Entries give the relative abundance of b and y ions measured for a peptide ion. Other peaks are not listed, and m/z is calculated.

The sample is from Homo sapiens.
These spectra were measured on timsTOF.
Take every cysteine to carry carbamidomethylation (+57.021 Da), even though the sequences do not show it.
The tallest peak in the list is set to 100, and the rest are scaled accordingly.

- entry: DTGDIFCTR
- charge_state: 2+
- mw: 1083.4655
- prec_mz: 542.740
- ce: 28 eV
#m/z Abundance annotation
217.082 55.5 b(2)
389.130 76.8 b(4)
436.197 78.0 y(3)
583.266 59.8 y(4)
649.283 36.6 b(6)
696.350 59.8 y(5)
811.377 38.4 y(6)
868.398 100.0 y(7)

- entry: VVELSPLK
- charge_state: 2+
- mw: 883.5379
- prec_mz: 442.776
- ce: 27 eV
#m/z Abundance annotation
260.197 15.8 y(2)
328.187 11.4 b(3)
357.250 13.1 y(3)
444.282 21.4 y(4)
528.303 10.7 b(5)
557.366 33.0 y(5)
686.408 100.0 y(6)
785.477 28.7 y(7)

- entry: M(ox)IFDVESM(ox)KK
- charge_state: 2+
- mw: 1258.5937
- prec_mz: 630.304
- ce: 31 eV
#m/z Abundance annotation
408.195 100.0 b(3)
523.222 77.7 b(4)
622.291 37.4 b(5)
638.318 50.0 y(5)
737.386 45.8 y(6)
838.365 42.2 b(7)
852.413 74.1 y(7)
999.482 98.8 y(8)
1112.566 80.1 y(9)

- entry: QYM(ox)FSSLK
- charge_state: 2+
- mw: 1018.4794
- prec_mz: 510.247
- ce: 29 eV
#m/z Abundance annotation
347.229 35.8 y(3)
434.261 53.8 y(4)
581.329 100.0 y(5)
728.365 80.0 y(6)
760.297 38.3 b(6)
873.381 24.2 b(7)
891.428 20.8 y(7)

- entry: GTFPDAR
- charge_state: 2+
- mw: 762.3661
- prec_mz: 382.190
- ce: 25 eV
#m/z Abundance annotation
246.156 46.4 y(2)
361.183 47.6 y(3)
458.236 100.0 y(4)
589.262 42.5 b(6)
605.304 41.2 y(5)

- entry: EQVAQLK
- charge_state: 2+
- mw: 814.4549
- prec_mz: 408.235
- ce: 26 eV
#m/z Abundance annotation
258.108 13.2 b(2)
260.197 29.5 y(2)
357.177 1.7 b(3)
388.255 33.6 y(3)
428.214 10.5 b(4)
459.293 100.0 y(4)
558.361 79.8 y(5)
669.357 15.3 b(6)
686.420 13.8 y(6)

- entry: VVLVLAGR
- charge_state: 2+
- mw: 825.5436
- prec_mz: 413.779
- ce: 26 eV
#m/z Abundance annotation
232.140 18.2 y(2)
303.178 32.5 y(3)
312.228 9.6 b(3)
411.297 13.9 b(4)
416.262 24.6 y(4)
515.330 100.0 y(5)
628.414 77.7 y(6)
727.482 34.0 y(7)

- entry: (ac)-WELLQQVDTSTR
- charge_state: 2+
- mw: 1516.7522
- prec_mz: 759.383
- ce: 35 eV
#m/z Abundance annotation
358.140 72.1 b(2)
464.246 23.5 y(4)
471.224 100.0 b(3)
579.273 45.3 y(5)
584.308 31.2 b(4)
678.342 23.1 y(6)
712.366 25.1 b(5)
806.400 13.4 y(7)
840.425 21.1 b(6)
934.459 45.8 y(8)
939.493 14.6 b(7)
1047.543 28.7 y(9)
1054.520 8.5 b(8)
1160.627 27.5 y(10)

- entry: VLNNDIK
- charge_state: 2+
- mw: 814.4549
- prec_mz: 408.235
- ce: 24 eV
#m/z Abundance annotation
213.160 47.0 b(2)
260.197 27.7 y(2)
375.224 26.0 y(3)
489.267 65.3 y(4)
603.310 100.0 y(5)
716.394 80.4 y(6)

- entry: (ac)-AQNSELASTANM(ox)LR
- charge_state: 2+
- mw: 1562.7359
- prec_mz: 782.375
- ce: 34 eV
#m/z Abundance annotation
356.156 53.4 b(3)
443.188 100.0 b(4)
549.281 68.1 y(4)
572.231 79.2 b(5)
620.318 37.4 y(5)
685.315 50.3 b(6)
721.366 49.7 y(6)
756.352 93.8 b(7)
808.398 55.8 y(7)
843.384 53.4 b(8)
879.435 31.9 y(8)
992.519 18.4 y(9)
1121.562 20.9 y(10)
1208.594 48.5 y(11)
1276.547 32.5 b(12)
1322.637 29.4 y(12)

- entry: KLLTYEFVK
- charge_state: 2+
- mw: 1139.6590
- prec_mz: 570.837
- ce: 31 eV
#m/z Abundance annotation
246.181 42.9 y(2)
355.270 42.3 b(3)
619.381 38.5 b(5)
685.356 37.2 y(5)
748.424 46.1 b(6)
786.403 100.0 y(6)
895.492 32.7 b(7)
899.487 85.9 y(7)
994.561 43.6 b(8)
1012.571 41.7 y(8)

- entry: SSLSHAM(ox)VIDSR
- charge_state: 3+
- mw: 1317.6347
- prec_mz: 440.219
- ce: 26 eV
#m/z Abundance annotation
262.151 69.3 y(2)
375.187 32.3 b(4)
377.178 100.0 y(3)
472.735 58.3 y(8)++
490.262 30.7 y(4)
512.246 61.4 b(5)
516.251 36.6 y(9)++
572.793 59.0 y(10)++
583.283 23.2 b(6)
589.330 41.7 y(5)
616.309 48.8 y(11)++
730.319 34.6 b(7)
736.366 24.0 y(6)
807.403 65.3 y(7)
829.387 25.6 b(8)
944.462 31.9 y(8)
1031.494 26.8 y(9)

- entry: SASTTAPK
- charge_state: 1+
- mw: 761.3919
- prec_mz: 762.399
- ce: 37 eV
#m/z Abundance annotation
244.166 58.6 y(2)
315.203 100.0 y(3)
416.250 39.7 y(4)
448.204 36.3 b(5)
517.298 31.3 y(5)
519.241 41.3 b(6)
604.330 22.9 y(6)
616.294 52.0 b(7)
675.367 39.1 y(7)